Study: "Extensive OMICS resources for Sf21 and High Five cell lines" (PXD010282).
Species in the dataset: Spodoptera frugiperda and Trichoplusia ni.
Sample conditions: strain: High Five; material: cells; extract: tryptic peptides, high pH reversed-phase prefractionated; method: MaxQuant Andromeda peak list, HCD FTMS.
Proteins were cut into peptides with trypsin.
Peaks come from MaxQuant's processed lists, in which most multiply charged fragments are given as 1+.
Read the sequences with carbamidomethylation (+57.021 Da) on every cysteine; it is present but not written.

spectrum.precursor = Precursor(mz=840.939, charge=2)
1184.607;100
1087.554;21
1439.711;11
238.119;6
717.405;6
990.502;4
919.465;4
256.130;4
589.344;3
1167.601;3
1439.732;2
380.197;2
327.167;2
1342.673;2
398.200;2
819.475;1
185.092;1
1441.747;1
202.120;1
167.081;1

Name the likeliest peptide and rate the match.
AAVPSAPPASDQPGFLR
Est. probability: 99%

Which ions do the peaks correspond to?
589.34 y5
717.41 y6
919.47 y8
990.50 y9
1087.55 y10
1184.61 y11
1342.67 y13
1439.73 y14
167.08 int PS-H2O
185.09 int PS
238.12 int PSA-H2O
256.13 int PSA

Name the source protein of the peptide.
Myotubularin-related protein 5 isoform X1 (LOC113500310, A0A7E5W9H4, Trichoplusia ni), residues 1372 to 1388.

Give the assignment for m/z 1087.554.
Peak m/z 1087.554 -> y10: the last 10 residues (PASDQPGFLR), charge 1+.

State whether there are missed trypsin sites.
No missed cleavages.